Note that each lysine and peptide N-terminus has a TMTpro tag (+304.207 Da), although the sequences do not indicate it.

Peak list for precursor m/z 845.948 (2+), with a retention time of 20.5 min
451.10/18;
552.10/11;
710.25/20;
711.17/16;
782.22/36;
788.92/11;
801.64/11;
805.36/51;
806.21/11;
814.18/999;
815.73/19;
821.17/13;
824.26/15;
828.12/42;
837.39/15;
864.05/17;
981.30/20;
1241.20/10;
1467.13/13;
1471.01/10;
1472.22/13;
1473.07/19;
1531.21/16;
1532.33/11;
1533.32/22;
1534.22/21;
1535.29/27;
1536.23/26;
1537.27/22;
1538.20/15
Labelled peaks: 710.25 (y4+) | 782.22 (b4+) | 981.30 (b6+ +AQ)
Best candidate: SM[+15.9949]NEAQGTTK, fairly high
Calculated mass: 1689.8853 Da
Observed mass: 1689.881 Da
Order not fixed by the main ion series: S1-E4, A5-Q6, G7-K10

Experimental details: The material is from Bacillus phage SPO1. Conditions of this sample: material: phage-infected cell lysate; extract: soluble protein after heat treatment (PISA); multiplexed conditions: buffer control, 3′3′-cGAMP 200 µM, 3′3′-cGG 200 µM; heat gradient 48–58 °C. Peptides were generated by digestion with trypsin. MS/MS on Orbitrap Eclipse, fragmentation by CID. Fragment tolerance: 0.5 m/z.